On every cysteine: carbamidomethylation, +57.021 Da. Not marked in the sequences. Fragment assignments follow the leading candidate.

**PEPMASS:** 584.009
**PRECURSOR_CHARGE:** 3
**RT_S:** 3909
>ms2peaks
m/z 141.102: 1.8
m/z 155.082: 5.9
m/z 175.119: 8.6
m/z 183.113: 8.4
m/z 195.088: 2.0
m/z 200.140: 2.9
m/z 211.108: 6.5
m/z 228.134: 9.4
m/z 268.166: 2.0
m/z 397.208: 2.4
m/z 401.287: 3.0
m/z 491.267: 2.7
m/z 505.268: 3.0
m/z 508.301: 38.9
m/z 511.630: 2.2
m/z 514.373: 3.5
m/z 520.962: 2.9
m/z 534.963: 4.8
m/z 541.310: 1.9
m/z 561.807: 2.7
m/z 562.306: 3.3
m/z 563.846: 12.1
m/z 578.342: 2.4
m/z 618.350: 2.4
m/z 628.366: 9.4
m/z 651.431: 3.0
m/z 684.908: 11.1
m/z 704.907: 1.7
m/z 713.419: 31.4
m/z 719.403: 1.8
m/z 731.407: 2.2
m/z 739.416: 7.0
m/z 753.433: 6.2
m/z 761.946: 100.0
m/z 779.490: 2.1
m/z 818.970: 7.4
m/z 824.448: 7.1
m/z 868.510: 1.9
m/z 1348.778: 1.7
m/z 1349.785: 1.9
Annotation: {"y1 +R": 175.119, "y3 +LL": 401.287, "y4 +L": 514.373, "y5 +H": 651.431, "y6 +Q": 779.490, "y8++ +YR(me2)": 563.846, "y9++ +E": 628.366, "y10++ +L": 684.908, "y11++ +G": 713.419, "y12++ +P": 761.946, "y12+++": 508.301, "y13++ +N": 818.970, "b2 +IN": 228.134, "y11-NH3++": 704.907, "y12-NH3++": 753.433, "b2-NH3": 211.108, "a2": 200.140, "int. PG": 155.082, "int. PGL": 268.166, "int. PGLE": 397.208}
Sequence: INPGLEYR(me2)QHLLLR 90%
PTMs: dimethylation on R8; Elemental formula: C80H132N24O20; Intensity explained: 81%; Bond coverage: 11 of 13; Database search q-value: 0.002; From protein: Histone-lysine N-methyltransferase 2C (KMT2C, Q8NEZ4); Residues: 4132-4145; Observed mass: 1749.005 Da

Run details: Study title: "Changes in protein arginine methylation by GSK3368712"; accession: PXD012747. Organism of origin: Homo sapiens. Digested with trypsin. Fragmented using HCD.